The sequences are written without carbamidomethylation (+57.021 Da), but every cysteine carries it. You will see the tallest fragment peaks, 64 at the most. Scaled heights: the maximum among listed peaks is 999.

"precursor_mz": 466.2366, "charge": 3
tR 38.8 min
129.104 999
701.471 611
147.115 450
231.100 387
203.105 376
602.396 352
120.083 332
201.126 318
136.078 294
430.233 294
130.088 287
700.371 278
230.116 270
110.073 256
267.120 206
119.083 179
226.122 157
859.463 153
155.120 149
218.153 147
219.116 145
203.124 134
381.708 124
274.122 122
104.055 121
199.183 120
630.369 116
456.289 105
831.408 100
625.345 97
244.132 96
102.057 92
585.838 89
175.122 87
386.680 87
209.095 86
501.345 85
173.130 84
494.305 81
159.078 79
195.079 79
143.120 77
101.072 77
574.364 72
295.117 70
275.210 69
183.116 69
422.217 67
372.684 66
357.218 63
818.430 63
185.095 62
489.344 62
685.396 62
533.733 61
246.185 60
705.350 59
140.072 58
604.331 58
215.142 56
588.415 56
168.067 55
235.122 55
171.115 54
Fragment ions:
y1 147.115
y2 218.153
y4 494.305
y5 625.345
y6^2 381.708
y7 859.463
y7^2 430.233
b2 244.132
b6^2 386.680
b8^2 533.733
y1-H2O 129.104
y1-NH3 130.088
y2-NH3 201.126
b2-H2O 226.122
imm. M 104.055
imm. H 110.073
imm. Y 136.078
Peptide matches: {"DKYMPHMYLAK": "90%", "DKFM(ox)PHMYLAK": "10%"}
The evidence is split between these peptides.
Mods: none | Formula: C64H97N15O16S2 | Precursor error: +14.3 ppm | Intensity explained: 40% | Cleavages seen: 8 of 10 | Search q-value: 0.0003 | Protein match: APC family permease (RAK27_02415, A0AAW9JLT1) | Taxon: Carnobacterium maltaromaticum | Order not fixed by the main ion series: D1-K2, Y3-M4

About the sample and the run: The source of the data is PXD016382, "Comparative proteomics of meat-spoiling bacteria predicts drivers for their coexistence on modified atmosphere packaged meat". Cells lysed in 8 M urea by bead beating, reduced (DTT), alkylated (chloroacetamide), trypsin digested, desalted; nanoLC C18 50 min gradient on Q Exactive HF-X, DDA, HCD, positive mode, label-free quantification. Recorded for this sample: material: bacterial cells; medium: meat simulation medium; time: exponential growth phase. Protein cleavage by trypsin. The mass spectrometer used was Q Exactive HF-X, with HCD as the fragmentation method.